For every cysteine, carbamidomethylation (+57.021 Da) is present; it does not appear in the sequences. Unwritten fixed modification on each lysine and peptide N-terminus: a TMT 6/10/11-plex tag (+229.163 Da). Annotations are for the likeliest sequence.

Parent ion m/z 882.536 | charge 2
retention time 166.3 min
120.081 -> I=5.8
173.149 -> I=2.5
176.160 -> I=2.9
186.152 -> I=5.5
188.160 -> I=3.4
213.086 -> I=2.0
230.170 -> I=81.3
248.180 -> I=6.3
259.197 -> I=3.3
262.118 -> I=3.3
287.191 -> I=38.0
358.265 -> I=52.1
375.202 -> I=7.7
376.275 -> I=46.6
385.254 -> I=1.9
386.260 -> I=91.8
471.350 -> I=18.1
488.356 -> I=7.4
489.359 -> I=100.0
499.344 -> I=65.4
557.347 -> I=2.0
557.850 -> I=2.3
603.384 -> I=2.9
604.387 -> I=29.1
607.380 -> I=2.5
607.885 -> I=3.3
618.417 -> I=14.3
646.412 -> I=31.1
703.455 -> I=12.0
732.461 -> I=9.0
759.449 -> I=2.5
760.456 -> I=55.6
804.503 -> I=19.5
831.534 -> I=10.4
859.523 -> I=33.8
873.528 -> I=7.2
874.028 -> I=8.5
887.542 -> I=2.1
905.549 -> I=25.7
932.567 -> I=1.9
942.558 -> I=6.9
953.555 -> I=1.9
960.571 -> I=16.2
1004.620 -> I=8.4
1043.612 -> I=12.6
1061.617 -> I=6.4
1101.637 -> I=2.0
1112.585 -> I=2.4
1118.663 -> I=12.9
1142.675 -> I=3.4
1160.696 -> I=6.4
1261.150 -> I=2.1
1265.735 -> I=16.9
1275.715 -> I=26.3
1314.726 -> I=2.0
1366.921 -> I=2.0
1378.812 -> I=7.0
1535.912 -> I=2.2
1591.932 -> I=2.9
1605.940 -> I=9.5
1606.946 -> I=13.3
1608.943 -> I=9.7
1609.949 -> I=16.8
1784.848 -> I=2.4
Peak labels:
- y1 +K, 376.275
- y2 +L, 489.359
- y3 +D, 604.387
- y4 +V, 703.455
- y5 +T, 804.503
- y6 +T, 905.549
- y7 +V, 1004.620
- y8 +N, 1118.663
- y9 +F, 1265.735
- y10 +I, 1378.812
- b1 +G, 287.191
- b2 +V, 386.260
- b3 +I, 499.344
- b4 +F, 646.412
- b5 +N, 760.456
- b6 +V, 859.523
- b7 +T, 960.571
- b8 +T, 1061.617
- b9 +V, 1160.696
- b10 +D, 1275.715
- y6-18, 887.542
- y8-17, 1101.637
- b7-18, 942.558
- b8-18, 1043.612
- b9-18, 1142.675
- a1, 259.197
- a2, 358.265
- a3, 471.350
- a4, 618.417
- a5, 732.461
- a6, 831.534
- p-18^2, 873.528
- p-17^2, 874.028
- internal FN, 262.118
- internal IFN, 375.202
- Imm-F, 120.081
- tag ion, 230.170
Best match: GVIFNVTTVDLK 0.99
PTMs: only the fixed ones
Elemental formula: C76[13C]8H140N16[15N]2O22
Neutral mass: 1763.057 Da

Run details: The sample comes from Homo sapiens. Sample conditions: material: lung tissue; clinical group: never-smoker lung adenocarcinoma without EGFR or ALK alteration; extract: tryptic peptides, high-pH reversed-phase fraction, global proteome; fraction: 22. The digesting enzyme was trypsin. The fragmentation method was HCD, and the measurements were made on Q Exactive.